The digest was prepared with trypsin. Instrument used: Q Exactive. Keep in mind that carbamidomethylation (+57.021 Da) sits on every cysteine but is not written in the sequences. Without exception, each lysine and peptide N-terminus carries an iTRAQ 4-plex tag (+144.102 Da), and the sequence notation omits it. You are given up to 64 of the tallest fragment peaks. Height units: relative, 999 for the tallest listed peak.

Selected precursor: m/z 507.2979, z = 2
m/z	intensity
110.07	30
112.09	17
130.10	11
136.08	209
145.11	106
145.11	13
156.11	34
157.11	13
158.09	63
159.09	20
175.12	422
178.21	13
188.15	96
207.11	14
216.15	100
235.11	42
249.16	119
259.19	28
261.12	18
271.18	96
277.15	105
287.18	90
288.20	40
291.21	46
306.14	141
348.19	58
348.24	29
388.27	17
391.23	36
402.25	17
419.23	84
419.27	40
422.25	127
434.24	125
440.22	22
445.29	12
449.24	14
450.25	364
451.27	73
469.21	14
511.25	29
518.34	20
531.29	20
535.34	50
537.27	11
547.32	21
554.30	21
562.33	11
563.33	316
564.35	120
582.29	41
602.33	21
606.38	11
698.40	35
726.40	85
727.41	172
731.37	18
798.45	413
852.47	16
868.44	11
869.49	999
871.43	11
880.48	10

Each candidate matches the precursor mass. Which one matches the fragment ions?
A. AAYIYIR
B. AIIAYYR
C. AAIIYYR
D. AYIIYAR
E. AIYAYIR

It is A, AAYIYIR. b and y ions matched in the spectrum: 11 for A, 3 for B, 5 for C, 3 for D and 7 for E.

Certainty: near certain, 99%
Fragment ions: y1 (175.12) | y2 (288.20) | y3 (451.27) | y4 (564.35) | y5 (727.41) | y6 (798.45) | b1 (216.15) | b2 (287.18) | b3 (450.25) | b4 (563.33) | b5 (726.40) | y1-H2O (157.11) | y1-NH3 (158.09) | y2-NH3 (271.18) | y3-NH3 (434.24) | y4-NH3 (547.32) | a1 (188.15) | a2 (259.19) | a3 (422.25) | a4 (535.34) | a5 (698.40) | AY-CO internal (207.11) | AY internal (235.11) | YI-CO internal (249.16) | YI internal (277.15) | AYI internal (348.19) | YIY internal (440.22) | AYIY internal (511.25) | R-NH3 immonium (112.09) | Y immonium (136.08) | tag ion (145.11)